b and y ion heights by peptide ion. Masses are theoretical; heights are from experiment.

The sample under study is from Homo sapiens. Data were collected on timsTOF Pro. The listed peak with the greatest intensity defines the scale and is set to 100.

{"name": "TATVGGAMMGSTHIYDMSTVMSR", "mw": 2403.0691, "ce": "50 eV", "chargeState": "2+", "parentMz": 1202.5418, "mass": [274.140, 393.191, 492.260, 558.288, 593.308, 680.340, 689.329, 811.380, 820.369, 926.407, 1065.470, 1089.470, 1202.529, 1202.554, 1339.613, 1527.693], "i": [23, 43, 28, 39, 84, 43, 12, 89, 63, 37, 49, 11, 100, 67, 12, 49], "label": ["b3", "y3", "y4", "b7", "y5", "y6", "b8", "y7", "b9", "y8", "b12", "y9", "b13", "y10", "y11", "y13"]}

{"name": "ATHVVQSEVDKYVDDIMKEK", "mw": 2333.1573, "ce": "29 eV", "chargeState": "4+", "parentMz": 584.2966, "mass": [310.151, 404.250, 508.288, 535.291, 634.831, 636.346, 648.375, 692.345, 723.378, 763.402, 786.389, 843.902, 849.916, 852.421, 878.429, 951.489, 1140.561, 1194.611], "i": [42, 78, 64, 31, 16, 57, 23, 64, 26, 44, 41, 50, 60, 51, 27, 52, 100, 26], "label": ["b3", "y3", "b5", "y4", "y10++", "b6", "y5", "y11++", "b7", "y6", "b14++", "b15++", "y14++", "b8", "y7", "b9", "y9", "b11"]}

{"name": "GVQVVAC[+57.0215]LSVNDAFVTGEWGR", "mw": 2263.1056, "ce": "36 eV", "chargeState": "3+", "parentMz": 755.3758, "mass": [384.224, 418.220, 483.293, 554.330, 604.284, 705.331, 714.360, 804.400, 827.444, 951.468, 990.486, 1242.615, 1251.575, 1313.652], "i": [43, 72, 100, 63, 64, 63, 93, 53, 95, 86, 43, 59, 13, 36], "label": ["b4", "y3", "b5", "b6", "y5", "y6", "b7", "y7", "b8", "y8", "y18++", "b12", "y11", "b13"]}

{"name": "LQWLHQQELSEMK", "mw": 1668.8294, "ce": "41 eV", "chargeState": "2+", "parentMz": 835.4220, "mass": [242.150, 278.153, 407.196, 428.229, 494.228, 541.313, 607.312, 678.372, 736.355, 864.413, 992.472, 1063.532, 1129.531, 1176.616, 1242.615, 1392.691], "i": [77, 49, 12, 100, 83, 14, 54, 51, 65, 44, 12, 25, 53, 47, 11, 34], "label": ["b2", "y2", "y3", "b3", "y4", "b4", "y5", "b5", "y6", "y7", "y8", "b8", "y9", "b9", "y10", "b11"]}

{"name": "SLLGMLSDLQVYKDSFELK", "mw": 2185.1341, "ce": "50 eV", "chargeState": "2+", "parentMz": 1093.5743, "mass": [260.197, 314.207, 371.229, 389.239, 502.269, 536.308, 615.353, 623.340, 702.385, 738.367, 817.412, 866.462, 930.496, 1029.525, 1128.594, 1157.623, 1256.652, 1369.736, 1684.879], "i": [75, 82, 98, 94, 53, 100, 65, 43, 98, 20, 47, 20, 22, 78, 55, 20, 47, 71, 22], "label": ["y2", "b3", "b4", "y3", "b5", "y4", "b6", "y5", "b7", "y6", "b8", "y7", "b9", "y8", "y9", "b11", "y10", "y11", "y14"]}

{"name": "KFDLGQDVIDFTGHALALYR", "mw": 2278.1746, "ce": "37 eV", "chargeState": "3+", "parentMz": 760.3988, "mass": [276.171, 281.155, 338.182, 345.184, 353.716, 391.198, 402.698, 422.245, 450.756, 451.266, 452.232, 501.280, 504.282, 508.774, 522.303, 561.303, 566.288, 574.814, 632.328, 635.388, 639.822, 688.870, 689.362, 690.346, 706.425, 718.856, 738.404, 787.386, 795.917, 804.389, 822.904, 843.484, 859.947, 879.446, 888.457, 900.505, 903.457, 914.965, 944.999, 971.507, 1001.553, 1002.513, 1016.541, 1053.039, 1076.047, 1131.568, 1148.621, 1263.648, 1278.636, 1376.732, 1379.684, 1436.706, 1475.801], "i": [7, 6, 15, 7, 10, 41, 17, 35, 28, 29, 5, 17, 25, 5, 46, 11, 8, 32, 26, 54, 5, 19, 15, 7, 100, 8, 21, 20, 17, 37, 21, 26, 10, 15, 37, 52, 29, 22, 25, 6, 35, 34, 6, 10, 25, 17, 12, 11, 4, 6, 5, 5, 2], "label": ["b2", "b5++", "y2", "b6++", "y6++", "b3", "b7++", "y7++", "y8++", "y3", "b8++", "y9++", "b4", "b9++", "y4", "b5", "b10++", "y10++", "y11++", "y5", "b11++", "y12++", "b6", "b12++", "y6", "b13++", "y13++", "b14++", "y14++", "b7", "b15++", "y7", "y15++", "b16++", "y16++", "y8", "b8", "b17++", "y17++", "b18++", "y9", "y18++", "b9", "b19++", "y19++", "b10", "y10", "y11", "b11", "y12", "b12", "b13", "y13"]}